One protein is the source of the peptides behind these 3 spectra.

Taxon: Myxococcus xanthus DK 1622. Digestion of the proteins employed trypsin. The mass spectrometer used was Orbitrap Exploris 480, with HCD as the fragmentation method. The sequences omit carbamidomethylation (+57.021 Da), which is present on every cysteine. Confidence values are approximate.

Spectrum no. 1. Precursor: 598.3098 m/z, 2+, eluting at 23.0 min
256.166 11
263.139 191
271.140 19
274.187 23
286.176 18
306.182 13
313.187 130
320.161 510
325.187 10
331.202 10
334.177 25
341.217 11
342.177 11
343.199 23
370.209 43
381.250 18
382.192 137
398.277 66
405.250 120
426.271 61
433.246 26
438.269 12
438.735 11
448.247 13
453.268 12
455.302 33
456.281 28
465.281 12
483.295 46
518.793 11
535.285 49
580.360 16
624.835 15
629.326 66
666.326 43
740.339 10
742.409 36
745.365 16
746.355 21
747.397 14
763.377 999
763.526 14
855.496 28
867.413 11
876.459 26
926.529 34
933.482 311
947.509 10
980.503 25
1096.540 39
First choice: VYGLPMSTATR, very strong
Peak annotations:
763.377 y(7)
320.161 b(3)
933.482 y(9)
263.139 b(2)
382.192 y(7)^2
405.250 a(4)
535.285 y(5)
666.326 y(6)
1096.540 y(10)
433.246 b(4)
876.459 y(8)
334.177 int. YGL
746.355 y(7)-NH3
745.365 y(7)-H2O
448.247 y(4)
438.735 y(8)^2

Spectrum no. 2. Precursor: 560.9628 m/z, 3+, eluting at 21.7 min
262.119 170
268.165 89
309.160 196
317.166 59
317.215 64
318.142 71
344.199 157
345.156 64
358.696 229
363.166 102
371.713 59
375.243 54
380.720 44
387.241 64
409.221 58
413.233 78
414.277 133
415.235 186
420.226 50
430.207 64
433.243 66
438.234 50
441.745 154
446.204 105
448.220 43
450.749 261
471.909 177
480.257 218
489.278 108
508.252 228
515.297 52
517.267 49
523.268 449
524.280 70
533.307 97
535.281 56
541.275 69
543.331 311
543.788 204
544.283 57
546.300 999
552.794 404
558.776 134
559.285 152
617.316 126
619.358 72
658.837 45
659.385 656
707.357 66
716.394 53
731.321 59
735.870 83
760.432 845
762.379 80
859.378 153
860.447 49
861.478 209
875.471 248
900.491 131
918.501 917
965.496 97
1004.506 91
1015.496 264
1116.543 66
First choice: LPGPSLTPSDVHAYAR, very strong
Peak annotations:
523.268 y(15)^3
1015.496 y(9)
358.696 y(6)^2
508.252 y(9)^2
480.257 y(4)
309.160 y(5)^2
471.909 y(13)^3
558.776 y(10)^2
617.316 y(5)
965.496 b(10)
268.165 b(3)
735.870 y(14)^2
707.357 y(13)^2
1116.543 y(10)
409.221 y(3)
658.837 y(12)^2
Likely co-fragmented peptide: GFGTTLGNSLR, 2+, precursor 561.80. Ions: b(3) 262.119, b(4) 363.166, y(4) 489.278, y(5) 546.300, y(6) 659.385, y(7) 760.432, y(8) 861.478, y(9) 918.501

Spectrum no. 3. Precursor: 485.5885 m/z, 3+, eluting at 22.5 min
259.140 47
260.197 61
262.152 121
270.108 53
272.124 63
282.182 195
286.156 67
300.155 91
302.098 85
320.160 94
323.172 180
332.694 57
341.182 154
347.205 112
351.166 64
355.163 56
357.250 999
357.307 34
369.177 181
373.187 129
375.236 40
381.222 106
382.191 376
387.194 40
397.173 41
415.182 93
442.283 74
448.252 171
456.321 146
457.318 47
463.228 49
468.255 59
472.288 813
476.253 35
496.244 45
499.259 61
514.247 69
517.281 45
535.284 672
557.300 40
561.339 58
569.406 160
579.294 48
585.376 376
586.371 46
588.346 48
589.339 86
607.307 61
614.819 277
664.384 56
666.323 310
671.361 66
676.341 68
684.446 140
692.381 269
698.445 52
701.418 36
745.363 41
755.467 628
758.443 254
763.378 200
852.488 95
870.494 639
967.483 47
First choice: MKVYGLPMSTATR, very strong
Peak annotations:
535.284 y(5)
382.191 y(7)^2
666.323 y(6)
692.381 b(6)
763.378 y(7)
448.252 y(4)
373.187 y(7)-H2O^2
347.205 y(3)
320.160 int. VYG
664.384 a(6)
579.294 b(5)
259.140 y(2)-NH3
745.363 y(7)-H2O
Likely co-fragmented peptide: VDGELVPLK, 2+, precursor 485.28. Ions: y(2) 260.197, b(3) 272.124, y(3) 357.250, y(4) 456.321, b(5) 514.247, y(5) 569.406, y(6) 698.445, y(7) 755.467, y(8) 870.494

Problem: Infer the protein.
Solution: glutathione transferase (MXAN_1427, Q1DCD9).

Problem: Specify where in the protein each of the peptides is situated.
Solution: MKVYGLPMSTATR (1-13), VYGLPMSTATR (3-13), LPGPSLTPSDVHAYAR (77-92).

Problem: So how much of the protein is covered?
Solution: Covered residues: 29/208 (14%).